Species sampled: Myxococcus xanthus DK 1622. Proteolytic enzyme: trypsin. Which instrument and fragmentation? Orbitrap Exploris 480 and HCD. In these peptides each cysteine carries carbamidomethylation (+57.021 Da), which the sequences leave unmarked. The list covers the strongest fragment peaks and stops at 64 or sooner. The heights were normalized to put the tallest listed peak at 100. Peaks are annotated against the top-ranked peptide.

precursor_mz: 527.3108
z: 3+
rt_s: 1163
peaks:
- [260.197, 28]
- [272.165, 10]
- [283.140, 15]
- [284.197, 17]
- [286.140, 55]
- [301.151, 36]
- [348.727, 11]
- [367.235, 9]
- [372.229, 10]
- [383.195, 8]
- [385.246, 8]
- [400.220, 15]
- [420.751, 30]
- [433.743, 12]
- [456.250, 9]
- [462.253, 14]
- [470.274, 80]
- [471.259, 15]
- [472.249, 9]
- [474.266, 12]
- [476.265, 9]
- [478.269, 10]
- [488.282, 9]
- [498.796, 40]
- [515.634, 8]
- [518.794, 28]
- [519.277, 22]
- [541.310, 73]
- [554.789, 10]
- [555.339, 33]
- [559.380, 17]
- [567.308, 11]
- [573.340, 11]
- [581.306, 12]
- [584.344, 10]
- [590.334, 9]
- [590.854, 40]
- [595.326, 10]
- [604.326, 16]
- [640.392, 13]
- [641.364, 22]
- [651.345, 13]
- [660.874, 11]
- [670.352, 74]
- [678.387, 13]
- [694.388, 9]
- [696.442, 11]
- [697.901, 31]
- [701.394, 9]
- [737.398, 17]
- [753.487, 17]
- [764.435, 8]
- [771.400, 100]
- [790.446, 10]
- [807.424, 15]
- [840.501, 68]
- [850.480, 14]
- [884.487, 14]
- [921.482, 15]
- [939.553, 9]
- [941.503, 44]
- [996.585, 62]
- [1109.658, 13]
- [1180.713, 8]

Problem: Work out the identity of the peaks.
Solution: 260.197 y2, 559.380 y5, 696.442 y6, 348.727 y6^2, 840.501 y8, 420.751 y8^2, 939.553 y9, 996.585 y10, 498.796 y10^2, 1109.658 y11, 555.339 y11^2, 1180.713 y12, 590.854 y12^2, 640.392 y13^2, 697.901 y14^2, 301.151 b3, 400.220 b4, 471.259 b5, 584.344 b6, 641.364 b7, 884.487 b10, 554.789 b12^2, 604.326 b13^2, 660.874 b14^2, 283.140 b3-18, 383.195 b4-17, 567.308 b6-17, 433.743 b10-18^2, 595.326 b13-18^2, 286.140 int DVA

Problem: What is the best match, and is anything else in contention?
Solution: GKDVAIGVSGHSVIIK (prob. 99%)
Likely co-fragmented peptide: LGLTEAPTPR (2+, m/z 527.80): 284.197 b3, 385.246 b4, 470.274 y4, 541.310 y5, 670.352 y6, 771.400 y7, 941.503 y9